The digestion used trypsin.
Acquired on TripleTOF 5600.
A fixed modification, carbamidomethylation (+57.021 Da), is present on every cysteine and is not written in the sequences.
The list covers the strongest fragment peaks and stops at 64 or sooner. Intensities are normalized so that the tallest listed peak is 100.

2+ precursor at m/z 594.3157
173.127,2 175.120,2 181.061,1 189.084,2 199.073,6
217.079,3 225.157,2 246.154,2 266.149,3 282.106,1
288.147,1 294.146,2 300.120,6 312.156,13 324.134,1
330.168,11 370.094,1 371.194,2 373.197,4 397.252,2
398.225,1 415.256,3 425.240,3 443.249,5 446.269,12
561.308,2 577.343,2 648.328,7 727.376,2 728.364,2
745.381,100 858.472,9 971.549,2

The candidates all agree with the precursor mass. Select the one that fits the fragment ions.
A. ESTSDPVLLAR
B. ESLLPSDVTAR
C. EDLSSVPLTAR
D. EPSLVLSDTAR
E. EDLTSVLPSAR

Option B, ESLLPSDVTAR. Matches among the b and y ions: 4 for A, 12 for B, 2 for C, 2 for D and 2 for E.

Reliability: almost certain
Ions assigned:
175.12 y1
189.08 a2
199.07 b2-18
217.08 b2
246.15 y2
282.11 int(PSD-18)
300.12 int(PSD)
312.16 b3-18
330.17 b3
373.20 y7^2
415.26 a4
425.24 b4-18
443.25 b4
446.27 y4
561.31 y5
648.33 y6
727.38 y7-18
728.36 y7-17
745.38 y7
858.47 y8
971.55 y9